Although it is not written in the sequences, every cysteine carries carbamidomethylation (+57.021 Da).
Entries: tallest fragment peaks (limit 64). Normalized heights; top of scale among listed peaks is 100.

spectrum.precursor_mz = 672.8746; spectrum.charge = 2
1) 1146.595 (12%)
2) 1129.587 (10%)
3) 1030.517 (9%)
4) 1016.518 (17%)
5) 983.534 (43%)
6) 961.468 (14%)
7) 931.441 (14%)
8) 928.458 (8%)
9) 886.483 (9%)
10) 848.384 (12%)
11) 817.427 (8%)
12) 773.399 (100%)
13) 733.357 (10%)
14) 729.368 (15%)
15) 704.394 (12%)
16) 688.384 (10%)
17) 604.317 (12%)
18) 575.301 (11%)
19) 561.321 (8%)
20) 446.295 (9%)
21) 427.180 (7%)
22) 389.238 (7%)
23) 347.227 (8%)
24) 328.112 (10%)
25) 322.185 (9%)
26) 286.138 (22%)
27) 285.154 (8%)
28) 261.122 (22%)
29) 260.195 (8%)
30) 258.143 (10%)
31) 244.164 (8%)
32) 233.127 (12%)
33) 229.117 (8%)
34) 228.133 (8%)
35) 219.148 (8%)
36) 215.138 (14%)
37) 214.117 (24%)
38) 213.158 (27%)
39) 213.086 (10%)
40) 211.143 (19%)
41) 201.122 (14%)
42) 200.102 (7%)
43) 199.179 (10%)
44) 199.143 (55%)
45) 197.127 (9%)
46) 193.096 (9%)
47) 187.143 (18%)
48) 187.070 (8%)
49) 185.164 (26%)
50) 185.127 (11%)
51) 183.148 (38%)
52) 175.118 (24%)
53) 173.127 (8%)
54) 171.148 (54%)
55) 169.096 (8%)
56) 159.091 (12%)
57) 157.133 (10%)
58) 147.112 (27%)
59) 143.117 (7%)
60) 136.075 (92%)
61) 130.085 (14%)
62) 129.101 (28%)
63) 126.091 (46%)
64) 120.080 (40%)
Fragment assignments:
129.101 y1-H2O
130.085 y1-NH3
136.075 immonium Y
147.112 y1
171.148 a2
199.143 b2
260.195 y2
328.112 int. PDD
347.227 y3
427.180 int. PDDV
446.295 y4
561.321 y5
773.399 y7
886.483 y8
983.534 y9
1146.595 y10
Best match: VVYPIPDDVSLK (firm, 99%)
Chemical formula: C63H101N13O19
Share of listed intensity explained: 42%
Precursor neutral mass: 1343.735 Da

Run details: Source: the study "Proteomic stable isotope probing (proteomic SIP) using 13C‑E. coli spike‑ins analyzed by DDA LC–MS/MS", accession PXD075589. Proteolysis: trypsin. Spectra were acquired by HCD fragmentation; the instrument was Orbitrap Fusion.